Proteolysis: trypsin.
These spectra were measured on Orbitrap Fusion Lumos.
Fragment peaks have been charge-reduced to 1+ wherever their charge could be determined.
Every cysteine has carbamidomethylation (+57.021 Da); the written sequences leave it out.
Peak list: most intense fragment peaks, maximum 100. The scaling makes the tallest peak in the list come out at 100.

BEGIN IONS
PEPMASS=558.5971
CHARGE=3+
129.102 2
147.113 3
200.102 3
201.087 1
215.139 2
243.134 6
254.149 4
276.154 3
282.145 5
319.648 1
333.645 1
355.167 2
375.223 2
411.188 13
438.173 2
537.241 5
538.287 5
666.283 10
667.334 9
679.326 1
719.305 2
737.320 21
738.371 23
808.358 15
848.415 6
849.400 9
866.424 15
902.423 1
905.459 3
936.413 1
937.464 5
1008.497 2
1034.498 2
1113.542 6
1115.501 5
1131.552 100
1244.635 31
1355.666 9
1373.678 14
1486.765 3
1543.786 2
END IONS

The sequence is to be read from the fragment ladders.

Precursor at m/z 558.5971 and 3+, hence neutral mass 1672.769 Da.

Beginning at water plus a proton (19.018), read the y ions from the C-terminus:
y1 147.113: +128.095 = K
y2 276.154: +129.041 = E
y3 375.223: +99.069 = V
y4 538.287: +163.064 = Y
y5 667.334: +129.047 = E
y6 738.371: +71.037 = A
y7 866.424: +128.053 = Q
y8 937.464: +71.040 = A
y9 1008.497: +71.033 = A
Delta (MH+ - last y): 665.28 = a stretch of undetermined residues

Series: b; read from: N-terminus; start: a proton (1.007):
b 438.173: +437.166 = a stretch of undetermined residues
b 537.241: +99.068 = V
b 666.283: +129.042 = E
b 737.320: +71.037 = A
b 808.358: +71.038 = A
b 936.413: +128.055 = Q

Putting the steps together: <gap 437.166>VEAAQAEYVEK. This is not a full sequence.

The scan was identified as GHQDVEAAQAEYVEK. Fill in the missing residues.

Gap 437.166 -> GHQD (437.166)
Whole peptide: calculated 1672.769 Da, measured 1672.769.

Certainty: confident
Peak assignments:
y1	147.113
y2	276.154
y3	375.223
y4	538.287
y5	667.334
y6	738.371
y7	866.424
y8	937.464
y9	1008.497
b4	438.173
b5	537.241
b6	666.283
b6++	333.645
b7	737.320
b8	808.358
b9	936.413
y1-H2O	129.102
y7-H2O	848.415
y7-NH3	849.400
b7-H2O	719.305